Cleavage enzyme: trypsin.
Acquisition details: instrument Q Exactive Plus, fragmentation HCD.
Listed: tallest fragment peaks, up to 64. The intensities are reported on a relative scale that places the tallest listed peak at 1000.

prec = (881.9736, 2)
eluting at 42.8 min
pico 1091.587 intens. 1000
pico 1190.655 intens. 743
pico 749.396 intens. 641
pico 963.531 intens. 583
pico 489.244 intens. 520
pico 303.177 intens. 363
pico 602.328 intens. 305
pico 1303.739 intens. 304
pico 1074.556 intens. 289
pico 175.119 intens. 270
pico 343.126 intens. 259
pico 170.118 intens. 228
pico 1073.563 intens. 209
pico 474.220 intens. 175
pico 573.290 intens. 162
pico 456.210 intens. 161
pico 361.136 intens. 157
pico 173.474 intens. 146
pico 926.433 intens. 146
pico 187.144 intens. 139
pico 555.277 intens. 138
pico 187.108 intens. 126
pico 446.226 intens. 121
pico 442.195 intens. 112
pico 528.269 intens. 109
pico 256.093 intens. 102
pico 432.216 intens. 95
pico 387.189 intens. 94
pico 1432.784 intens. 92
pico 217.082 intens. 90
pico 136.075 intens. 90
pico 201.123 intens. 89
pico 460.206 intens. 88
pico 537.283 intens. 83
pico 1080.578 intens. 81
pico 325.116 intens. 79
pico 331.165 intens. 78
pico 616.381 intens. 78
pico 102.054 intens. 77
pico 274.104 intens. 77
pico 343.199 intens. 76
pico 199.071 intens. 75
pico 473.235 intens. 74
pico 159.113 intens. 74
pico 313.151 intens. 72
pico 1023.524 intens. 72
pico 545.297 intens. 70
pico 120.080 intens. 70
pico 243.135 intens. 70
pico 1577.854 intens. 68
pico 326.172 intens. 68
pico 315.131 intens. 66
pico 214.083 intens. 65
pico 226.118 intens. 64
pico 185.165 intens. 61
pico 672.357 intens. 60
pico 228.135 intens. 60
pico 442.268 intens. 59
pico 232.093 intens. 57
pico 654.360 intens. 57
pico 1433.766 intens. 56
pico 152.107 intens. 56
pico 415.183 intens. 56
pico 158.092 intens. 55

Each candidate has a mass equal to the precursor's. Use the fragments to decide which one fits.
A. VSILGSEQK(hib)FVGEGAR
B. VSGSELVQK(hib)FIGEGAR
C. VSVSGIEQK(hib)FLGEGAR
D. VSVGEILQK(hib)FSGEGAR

Answer: B
Matched b and y ion counts: 5 for A, 16 for B, 10 for C and 6 for D.

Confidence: very likely, 90%
Peak annotations:
| m/z | ion |
|---|---|
| 175.119 | y1 |
| 303.177 | y3 |
| 432.216 | y4 |
| 489.244 | y5 |
| 602.328 | y6 |
| 749.396 | y7 |
| 963.531 | y8 |
| 1091.587 | y9 |
| 1190.655 | y10 |
| 1303.739 | y11 |
| 1432.784 | y12 |
| 187.108 | b2 |
| 331.165 | b4 |
| 460.206 | b5 |
| 573.290 | b6 |
| 672.357 | b7 |
| 158.092 | y1-NH3 |
| 1074.556 | y9-NH3 |
| 226.118 | b3-H2O |
| 313.151 | b4-H2O |
| 442.195 | b5-H2O |
| 555.277 | b6-H2O |
| 159.113 | a2 |
| 545.297 | a6 |
| 199.071 | int SE-H2O |
| 214.083 | int SGS-H2O |
| 217.082 | int SE |
| 228.135 | int VQ |
| 232.093 | int SGS |
| 243.135 | int EL |
| 256.093 | int GSE-H2O |
| 274.104 | int GSE |
| 315.131 | int GEGA |
| 343.199 | int QK(hib) |
| 361.136 | int SGSE |
| 387.189 | int GSEL |
| 442.268 | int VQK(hib) |
| 102.054 | immonium E |
| 120.080 | immonium F |